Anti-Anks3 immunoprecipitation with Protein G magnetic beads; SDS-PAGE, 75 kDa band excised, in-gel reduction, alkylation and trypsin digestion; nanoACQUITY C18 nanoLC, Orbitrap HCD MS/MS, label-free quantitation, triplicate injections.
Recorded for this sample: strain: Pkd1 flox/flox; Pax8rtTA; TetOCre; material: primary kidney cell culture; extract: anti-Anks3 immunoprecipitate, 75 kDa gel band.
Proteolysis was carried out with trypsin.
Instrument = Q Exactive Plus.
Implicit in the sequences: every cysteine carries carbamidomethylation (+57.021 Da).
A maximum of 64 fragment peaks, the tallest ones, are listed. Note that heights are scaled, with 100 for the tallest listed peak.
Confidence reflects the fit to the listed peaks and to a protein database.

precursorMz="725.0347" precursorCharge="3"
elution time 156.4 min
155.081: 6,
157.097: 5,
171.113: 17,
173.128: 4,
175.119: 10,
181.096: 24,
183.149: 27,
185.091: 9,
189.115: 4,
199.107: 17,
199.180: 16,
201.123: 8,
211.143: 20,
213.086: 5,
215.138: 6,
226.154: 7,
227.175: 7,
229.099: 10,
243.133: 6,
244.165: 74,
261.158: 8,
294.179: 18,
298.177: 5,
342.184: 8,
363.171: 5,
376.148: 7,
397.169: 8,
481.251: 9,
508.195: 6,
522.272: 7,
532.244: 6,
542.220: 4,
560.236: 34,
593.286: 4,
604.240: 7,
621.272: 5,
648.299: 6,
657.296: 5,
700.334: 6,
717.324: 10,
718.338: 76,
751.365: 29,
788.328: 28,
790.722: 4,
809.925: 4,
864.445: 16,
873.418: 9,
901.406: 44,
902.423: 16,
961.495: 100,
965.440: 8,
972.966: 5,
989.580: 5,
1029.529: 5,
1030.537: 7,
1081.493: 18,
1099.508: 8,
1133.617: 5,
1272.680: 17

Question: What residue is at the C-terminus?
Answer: Lysine, K.

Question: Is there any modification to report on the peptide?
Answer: No, none.

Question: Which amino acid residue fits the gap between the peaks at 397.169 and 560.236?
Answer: They sit 163.067 apart, and that matches tyrosine (Y) (residue mass 163.063).

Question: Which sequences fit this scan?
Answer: PSPDYPMLPTIPLSAFSDPK
Confidence: very strong, 99%

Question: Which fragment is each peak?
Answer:
157.097,a2
171.113,internal-PT-CO
173.128,internal-LS-CO
181.096,internal-PT-H2O
183.149,internal-LP-CO
185.091,b2
199.107,internal-PT
201.123,internal-LS
211.143,internal-LP
213.086,internal-PD
215.138,internal-TI
226.154,y2-H2O
229.099,internal-PM
244.165,y2
298.177,internal-PLS
342.184,internal-PML
376.148,internal-PDY
397.169,b4
481.251,y9^2+
542.220,b5-H2O
560.236,b5
593.286,y5
604.240,internal-PDYPM
657.296,b6
717.324,internal-PDYPML
751.365,y7
788.328,b7
864.445,y8
873.418,a8
901.406,b8
961.495,y9
1029.529,y19-H2O^2+
1081.493,b10-H2O
1099.508,b10
1272.680,y12